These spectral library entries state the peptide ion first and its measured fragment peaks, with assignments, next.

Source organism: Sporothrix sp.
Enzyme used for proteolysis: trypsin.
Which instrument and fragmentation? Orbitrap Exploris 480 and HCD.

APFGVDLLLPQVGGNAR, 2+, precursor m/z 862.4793
> 1555.860  11 y15
> 1408.796  16 y14
> 1351.765  7 y13
> 1252.702  32 y12
> 1159.526  5
> 1137.677  17 y11
> 1024.593  29 y10
> 911.507  40 y9
> 892.474  6
> 813.454  8 b8
> 798.421  100 y8
> 781.396  6 y8-17
> 742.417  5
> 700.369  7 b7
> 672.375  6 a7
> 629.328  6 int PFGVDL
> 587.285  8 b6
> 516.246  12 int PFGVD
> 474.244  7 y5
> 472.261  7 b5
> 444.262  11 a5
> 401.221  12 int PFGV
> 373.177  9
> 302.150  10 int PFG
> 245.132  7
> 244.130  5
> 230.114  5
> 226.119  6 int PQ
> 217.134  7
> 215.139  7
> 211.145  5 int LP
> 201.124  6
> 183.149  6 int LP-28
> 175.119  14 y1
> 169.097  18 b2
> 147.113  6
> 141.102  15 a2
> 136.076  15
> 129.103  13
> 120.081  27 imm F
Confidence: confident, 99%